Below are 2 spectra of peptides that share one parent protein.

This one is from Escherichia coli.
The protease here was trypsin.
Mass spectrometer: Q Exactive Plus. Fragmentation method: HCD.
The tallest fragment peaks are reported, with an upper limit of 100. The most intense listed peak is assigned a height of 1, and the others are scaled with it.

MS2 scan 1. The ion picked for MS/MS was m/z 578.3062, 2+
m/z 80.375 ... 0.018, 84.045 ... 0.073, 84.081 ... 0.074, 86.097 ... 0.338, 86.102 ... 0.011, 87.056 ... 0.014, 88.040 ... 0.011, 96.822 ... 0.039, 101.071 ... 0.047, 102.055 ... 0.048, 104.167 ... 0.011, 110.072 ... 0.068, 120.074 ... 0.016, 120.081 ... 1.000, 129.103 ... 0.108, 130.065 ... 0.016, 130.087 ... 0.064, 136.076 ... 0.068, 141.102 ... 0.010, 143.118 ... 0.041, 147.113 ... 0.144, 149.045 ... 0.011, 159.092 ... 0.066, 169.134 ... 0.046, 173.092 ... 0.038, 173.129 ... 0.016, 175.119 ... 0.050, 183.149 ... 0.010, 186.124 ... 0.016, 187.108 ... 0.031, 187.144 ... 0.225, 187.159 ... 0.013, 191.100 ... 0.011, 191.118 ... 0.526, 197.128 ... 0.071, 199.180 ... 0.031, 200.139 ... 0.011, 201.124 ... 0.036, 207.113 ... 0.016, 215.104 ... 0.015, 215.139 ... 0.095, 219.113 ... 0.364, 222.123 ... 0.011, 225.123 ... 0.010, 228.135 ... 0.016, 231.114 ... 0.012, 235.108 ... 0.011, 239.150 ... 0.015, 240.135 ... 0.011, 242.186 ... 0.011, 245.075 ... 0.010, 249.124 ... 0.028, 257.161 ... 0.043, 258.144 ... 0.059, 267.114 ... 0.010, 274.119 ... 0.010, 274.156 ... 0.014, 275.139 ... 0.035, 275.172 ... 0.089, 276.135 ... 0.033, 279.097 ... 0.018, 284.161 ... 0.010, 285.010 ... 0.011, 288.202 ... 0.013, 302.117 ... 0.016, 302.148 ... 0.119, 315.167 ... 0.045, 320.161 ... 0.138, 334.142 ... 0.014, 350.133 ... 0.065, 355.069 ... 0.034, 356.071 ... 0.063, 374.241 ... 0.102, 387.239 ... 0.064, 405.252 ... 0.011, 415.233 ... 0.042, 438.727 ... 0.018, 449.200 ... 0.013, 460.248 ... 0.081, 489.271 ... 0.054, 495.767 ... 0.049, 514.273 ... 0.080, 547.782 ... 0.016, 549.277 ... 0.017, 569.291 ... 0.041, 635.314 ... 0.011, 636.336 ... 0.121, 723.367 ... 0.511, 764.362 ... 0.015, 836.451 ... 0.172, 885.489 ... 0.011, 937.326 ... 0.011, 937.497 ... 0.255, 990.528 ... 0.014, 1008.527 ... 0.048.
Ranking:
1. FATLSFDVQK (0.99)
Fragment annotation: 84.045 is imm Q-NH3 | 84.081 is imm K-NH3 | 86.097 is imm L/I | 88.040 is imm D | 101.071 is imm Q | 120.081 is imm F | 129.103 is y1-H2O | 130.087 is y1-NH3 | 147.113 is y1 | 173.092 is internal AT | 173.129 is internal LS-CO | 187.108 is internal DV-CO | 187.144 is internal TL-CO | 191.118 is a2 | 197.128 is internal TL-H2O | 200.139 is internal VQ-CO | 201.124 is internal LS | 207.113 is internal SF-CO | 215.104 is internal DV | 215.139 is internal TL | 219.113 is b2 | 228.135 is internal VQ | 235.108 is internal SF | 257.161 is y2-H2O | 258.144 is y2-NH3 | 275.172 is y2 | 302.148 is b3-H2O | 320.161 is b3 | 350.133 is internal SFD | 374.241 is y3 | 415.233 is b4-H2O | 449.200 is internal SFDV | 460.248 is y8-H2O++ | 489.271 is y4 | 495.767 is y9-H2O++ | 636.336 is y5 | 723.367 is y6 | 764.362 is b7-H2O | 836.451 is y7 | 937.497 is y8 | 990.528 is y9-H2O | 1008.527 is y9

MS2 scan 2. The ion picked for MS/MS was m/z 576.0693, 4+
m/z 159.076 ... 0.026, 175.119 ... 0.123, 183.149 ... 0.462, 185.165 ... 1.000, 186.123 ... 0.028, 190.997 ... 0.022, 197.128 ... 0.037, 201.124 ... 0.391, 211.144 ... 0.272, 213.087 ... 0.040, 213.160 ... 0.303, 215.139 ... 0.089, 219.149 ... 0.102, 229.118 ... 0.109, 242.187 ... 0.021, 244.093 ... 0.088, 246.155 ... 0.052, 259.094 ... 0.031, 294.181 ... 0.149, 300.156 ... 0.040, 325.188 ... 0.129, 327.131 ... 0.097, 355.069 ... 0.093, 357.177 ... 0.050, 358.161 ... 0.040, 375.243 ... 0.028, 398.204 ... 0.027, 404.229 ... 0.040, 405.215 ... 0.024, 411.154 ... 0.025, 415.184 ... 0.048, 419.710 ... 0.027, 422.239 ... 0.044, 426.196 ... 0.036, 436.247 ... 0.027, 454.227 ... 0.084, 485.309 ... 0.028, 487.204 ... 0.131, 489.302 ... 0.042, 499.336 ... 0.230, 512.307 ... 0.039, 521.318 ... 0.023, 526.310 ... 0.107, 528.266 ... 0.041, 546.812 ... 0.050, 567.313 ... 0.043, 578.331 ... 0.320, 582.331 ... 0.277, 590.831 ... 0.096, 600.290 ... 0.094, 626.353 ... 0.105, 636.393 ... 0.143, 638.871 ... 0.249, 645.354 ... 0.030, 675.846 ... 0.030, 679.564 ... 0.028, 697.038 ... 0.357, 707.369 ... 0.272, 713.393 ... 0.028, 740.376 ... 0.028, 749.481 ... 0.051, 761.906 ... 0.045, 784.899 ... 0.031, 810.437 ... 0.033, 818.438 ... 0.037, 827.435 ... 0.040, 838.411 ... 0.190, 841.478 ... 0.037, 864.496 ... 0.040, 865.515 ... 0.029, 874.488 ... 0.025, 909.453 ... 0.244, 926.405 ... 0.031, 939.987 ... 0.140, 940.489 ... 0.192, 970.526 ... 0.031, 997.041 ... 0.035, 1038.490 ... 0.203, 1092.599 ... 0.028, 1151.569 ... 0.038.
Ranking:
1. VLPLNELKDKLEAMEGVQFK (0.99)
Fragment annotation: 183.149 is internal LP-CO | 185.165 is a2 | 211.144 is internal LP | 213.160 is b2 | 242.187 is internal LK | 244.093 is internal NE | 294.181 is y2 | 325.188 is internal PLN | 357.177 is internal LNE | 404.229 is y3-H2O | 405.215 is y3-NH3 | 419.710 is y7++ | 422.239 is y3 | 454.227 is internal PLNE | 485.309 is internal LKDK | 567.313 is internal PLNEL | 578.331 is y5 | 697.038 is y18+++ | 707.369 is y6 | 761.906 is y13++ | 818.438 is y14++ | 838.411 is y7 | 909.453 is y8 | 939.987 is y16++ | 940.489 is y16++ iso1 | 1038.490 is y9 | 1092.599 is y19-H2O++ | 1151.569 is y10

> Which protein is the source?
Chromosome partition protein MukB (mukB, Q8XDG0).

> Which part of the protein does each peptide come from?
VLPLNELKDKLEAMEGVQFK (147-166), FATLSFDVQK (801-810).

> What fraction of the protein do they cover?
In residues: 30 of 1486, or 2%.